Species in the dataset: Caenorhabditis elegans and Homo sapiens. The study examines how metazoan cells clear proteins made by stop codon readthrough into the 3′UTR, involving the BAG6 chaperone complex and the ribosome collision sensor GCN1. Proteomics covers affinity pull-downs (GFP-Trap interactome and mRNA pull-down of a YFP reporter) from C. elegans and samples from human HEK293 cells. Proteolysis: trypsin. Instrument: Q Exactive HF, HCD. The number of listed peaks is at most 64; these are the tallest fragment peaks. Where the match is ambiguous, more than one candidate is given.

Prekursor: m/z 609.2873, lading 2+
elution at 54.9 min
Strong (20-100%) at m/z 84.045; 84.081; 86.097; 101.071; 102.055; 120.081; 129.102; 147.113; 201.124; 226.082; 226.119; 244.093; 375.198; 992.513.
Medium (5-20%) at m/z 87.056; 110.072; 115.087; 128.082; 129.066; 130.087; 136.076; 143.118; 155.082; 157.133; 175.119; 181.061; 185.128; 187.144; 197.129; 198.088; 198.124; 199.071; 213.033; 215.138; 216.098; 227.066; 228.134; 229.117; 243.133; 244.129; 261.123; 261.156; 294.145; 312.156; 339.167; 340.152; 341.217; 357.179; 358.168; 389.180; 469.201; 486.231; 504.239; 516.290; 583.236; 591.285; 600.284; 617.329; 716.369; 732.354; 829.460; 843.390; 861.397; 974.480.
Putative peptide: QDLEDLENNK
Certainty: 0.99
Modified residues: none | Monoisotopic mass: 1216.5572 Da | Error: +2.4 ppm | Backbone bonds with an ion: 8 of 9 | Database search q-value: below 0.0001 | Taxon: Caenorhabditis elegans | Order not shown by the fragments: Q1-D2
Ion assignments:
84.045 immonium E-H2O
84.081 immonium K-NH3
86.097 immonium L/I
87.056 immonium N
101.071 a1
102.055 immonium E
129.102 y1-H2O
130.087 y1-NH3
147.113 y1
201.124 int DL-CO
215.138 int LE-CO
216.098 a2
226.082 b2-H2O
227.066 b2-NH3
229.117 int DL
243.133 int LE
244.093 b2
244.129 y2-NH3
261.156 y2
339.167 b3-H2O
340.152 b3-NH3
357.179 b3
358.168 y3-NH3
375.198 y3
486.231 y4-H2O
504.239 y4
583.236 b5-H2O
600.284 p-H2O++
617.329 y5
732.354 y6
843.390 y7-H2O
861.397 y7
974.480 y8